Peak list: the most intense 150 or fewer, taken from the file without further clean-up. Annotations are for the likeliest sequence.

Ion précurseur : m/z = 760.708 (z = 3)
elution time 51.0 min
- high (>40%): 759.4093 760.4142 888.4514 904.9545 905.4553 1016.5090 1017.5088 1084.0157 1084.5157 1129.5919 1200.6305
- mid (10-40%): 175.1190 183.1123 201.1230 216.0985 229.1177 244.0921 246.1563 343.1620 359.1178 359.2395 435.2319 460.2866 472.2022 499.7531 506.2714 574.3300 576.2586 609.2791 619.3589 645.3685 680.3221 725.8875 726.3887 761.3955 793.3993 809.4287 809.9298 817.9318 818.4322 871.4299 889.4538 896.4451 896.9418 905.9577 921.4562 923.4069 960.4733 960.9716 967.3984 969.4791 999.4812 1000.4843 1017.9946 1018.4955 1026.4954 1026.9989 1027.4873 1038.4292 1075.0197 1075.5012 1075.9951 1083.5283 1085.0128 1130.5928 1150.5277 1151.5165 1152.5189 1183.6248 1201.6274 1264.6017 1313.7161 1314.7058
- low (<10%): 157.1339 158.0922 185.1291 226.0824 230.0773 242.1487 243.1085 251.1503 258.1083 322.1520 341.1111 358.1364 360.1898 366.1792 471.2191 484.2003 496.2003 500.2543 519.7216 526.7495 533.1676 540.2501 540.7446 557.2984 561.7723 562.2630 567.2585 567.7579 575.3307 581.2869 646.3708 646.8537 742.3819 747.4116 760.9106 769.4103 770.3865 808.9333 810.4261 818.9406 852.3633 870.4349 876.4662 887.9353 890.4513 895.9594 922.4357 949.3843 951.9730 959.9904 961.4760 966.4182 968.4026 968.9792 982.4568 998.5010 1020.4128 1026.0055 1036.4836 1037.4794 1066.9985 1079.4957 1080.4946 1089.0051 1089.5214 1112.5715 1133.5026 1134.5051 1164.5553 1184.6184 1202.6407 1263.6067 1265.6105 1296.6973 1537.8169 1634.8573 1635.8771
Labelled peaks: [(175.1190, "y1"), (246.1563, "y2"), (359.2395, "y3"), (460.2866, "y4"), (574.3300, "y5"), (645.3685, "y6"), (888.4514, "y8"), (1016.5090, "y9"), (1129.5919, "y10"), (1200.6305, "y11"), (1313.7161, "y12"), (725.8875, "y13^2+"), (1537.8169, "y14"), (769.4103, "y14^2+"), (1634.8573, "y15"), (817.9318, "y15^2+"), (904.9545, "y16^2+"), (969.4791, "y17^2+"), (1026.4954, "y18^2+"), (1084.0157, "y19^2+"), (229.1177, "b2"), (343.1620, "b3"), (472.2022, "b4"), (967.3984, "b8"), (484.2003, "b8^2+"), (540.7446, "b9^2+"), (1151.5165, "b10"), (576.2586, "b10^2+"), (1264.6017, "b11"), (158.0922, "y1-17"), (557.2984, "y5-17"), (742.3819, "y7-17"), (870.4349, "y8-18"), (871.4299, "y8-17"), (998.5010, "y9-18"), (999.4812, "y9-17"), (499.7531, "y9-18^2+"), (1112.5715, "y10-17"), (1296.6973, "y12-17"), (808.9333, "y15-18^2+"), (809.4287, "y15-17^2+"), (895.9594, "y16-18^2+"), (896.4451, "y16-17^2+"), (960.4733, "y17-18^2+"), (1075.0197, "y19-18^2+"), (1075.5012, "y19-17^2+"), (949.3843, "b8-18"), (1133.5026, "b10-18"), (567.2585, "b10-18^2+"), (201.1230, "a2"), (157.1339, "internal-LA-28"), (185.1291, "internal-LA"), (216.0985, "internal-NT"), (230.0773, "internal-DN"), (242.1487, "internal-IQ"), (244.0921, "internal-NQ(deam)"), (251.1503, "internal-HL"), (258.1083, "internal-QE"), (322.1520, "internal-PSH"), (359.1178, "internal-DNQ(deam)"), (435.2319, "internal-PSHL"), (496.2003, "internal-C(pam)PSH"), (506.2714, "internal-PSHLA"), (533.1676, "internal-DNQ(deam)C(pam)"), (619.3589, "internal-PSHLAI"), (500.2543, "y9-18^2+ iso1"), (567.7579, "b10-18^2+ iso1"), (575.3307, "y5 iso1"), (646.3708, "y6 iso1"), (726.3887, "y13^2+ iso1"), (809.9298, "y15-17^2+ iso1"), (810.4261, "y15-17^2+ iso2"), (818.4322, "y15^2+ iso1"), (818.9406, "y15^2+ iso2"), (889.4538, "y8 iso1"), (890.4513, "y8 iso2"), (896.9418, "y16-17^2+ iso1"), (905.4553, "y16^2+ iso1"), (905.9577, "y16^2+ iso2"), (960.9716, "y17-18^2+ iso1"), (961.4760, "y17-18^2+ iso2"), (968.4026, "b8 iso1"), (1000.4843, "y9-17 iso1"), (1017.5088, "y9 iso1"), (1026.9989, "y18^2+ iso1"), (1075.9951, "y19-17^2+ iso1"), (1084.5157, "y19^2+ iso1"), (1085.0128, "y19^2+ iso2"), (1130.5928, "y10 iso1"), (1134.5051, "b10-18 iso1"), (1152.5189, "b10 iso1"), (1201.6274, "y11 iso1"), (1202.6407, "y11 iso2"), (1265.6105, "b11 iso1")]
Top hit: IDNQ(deam)C(pam)PSHLAIQENANTLAR [probable]; or IDN(deam)QC(pam)PSHLAIQENANTLAR [outside chance]
Molecular formula: C94H154N30O34S; Theoretical neutral mass: 2279.0964 Da; Bond coverage: 18 of 19; Species: Bos taurus; Neutral mass: 2279.102 Da; Residues whose order the peaks leave open: E13-N14

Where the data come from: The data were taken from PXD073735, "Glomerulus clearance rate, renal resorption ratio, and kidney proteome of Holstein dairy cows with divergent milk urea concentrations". The origin of the sample is Bos taurus. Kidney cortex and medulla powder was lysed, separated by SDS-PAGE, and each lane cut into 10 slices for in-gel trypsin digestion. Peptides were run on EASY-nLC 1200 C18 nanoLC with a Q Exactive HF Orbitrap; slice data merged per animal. Conditions of this sample: strain: German Holstein; material: kidney cortex and medulla; medium: total mixed ration, 15% crude protein. The proteins were cleaved with trypsin. Note that the instrument was Q Exactive HF.